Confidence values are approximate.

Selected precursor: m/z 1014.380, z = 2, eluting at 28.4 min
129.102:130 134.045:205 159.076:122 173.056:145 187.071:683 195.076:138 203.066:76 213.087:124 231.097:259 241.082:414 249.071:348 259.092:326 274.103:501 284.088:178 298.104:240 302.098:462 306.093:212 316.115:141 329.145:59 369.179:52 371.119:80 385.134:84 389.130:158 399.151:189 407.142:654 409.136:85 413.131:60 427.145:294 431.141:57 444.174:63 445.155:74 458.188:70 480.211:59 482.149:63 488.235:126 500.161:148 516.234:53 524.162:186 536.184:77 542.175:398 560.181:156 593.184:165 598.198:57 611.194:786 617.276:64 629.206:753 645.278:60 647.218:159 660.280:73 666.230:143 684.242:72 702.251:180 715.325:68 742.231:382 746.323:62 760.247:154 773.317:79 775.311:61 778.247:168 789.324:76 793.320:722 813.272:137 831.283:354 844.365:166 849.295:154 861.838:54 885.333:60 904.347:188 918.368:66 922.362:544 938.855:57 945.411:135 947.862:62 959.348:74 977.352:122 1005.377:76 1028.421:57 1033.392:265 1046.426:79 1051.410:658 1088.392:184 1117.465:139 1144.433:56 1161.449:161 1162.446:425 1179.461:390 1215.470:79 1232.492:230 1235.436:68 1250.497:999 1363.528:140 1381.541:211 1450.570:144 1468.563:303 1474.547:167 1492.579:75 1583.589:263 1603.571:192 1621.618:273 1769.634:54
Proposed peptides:
  EEGEDSMAQEEKEETGDD (99%)
Molecular formula: C77H118N20O42S
Theoretical neutral mass: 2026.7433 Da
Intensity explained: 76%
Bond coverage: 16 of 17
Species: Homo sapiens
Measured neutral mass: 2026.745 Da
Annotation: 134.045 y1; 159.076 TG internal; 173.056 GD internal; 187.071 EG internal; 203.066 DS internal; 231.097 a2; 241.082 b2-H2O; 249.071 y2; 259.092 b2; 274.103 TGD internal; 284.088 GED-H2O internal; 298.104 b3-H2O; 302.098 GED internal; 306.093 y3; 316.115 b3; 329.145 AQE internal; 389.130 y4-H2O; 407.142 y4; 427.145 b4-H2O; 431.141 EGED internal; 445.155 b4; 458.188 AQEE internal; 488.235 KEET internal; 536.184 y5; 542.175 b5-H2O; 560.181 b5; 629.206 b6-H2O; 647.218 b6; 760.247 b7-H2O; 775.311 y7-H2O; 778.247 b7; 793.320 y7; 831.283 b8-H2O; 849.295 b8; 861.838 b15^2; 885.333 y16^2; 904.347 y8-H2O; 922.362 y8; 938.855 b17-H2O^2; 947.862 b17^2; 959.348 b9-H2O; 977.352 b9; 1005.377 prec-H2O^2; 1033.392 y9-H2O; 1051.410 y9; 1088.392 b10-H2O; 1161.449 y10-H2O; 1162.446 y10-NH3; 1179.461 y10; 1232.492 y11-H2O; 1235.436 b11; 1250.497 y11; 1363.528 b12; 1381.541 y12; 1450.570 y13-H2O; 1468.563 y13; 1474.547 b13-H2O; 1492.579 b13; 1583.589 y14; 1621.618 b14; 1769.634 y16

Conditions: The sample material stems from Homo sapiens. Peptide fragmentation: HCD.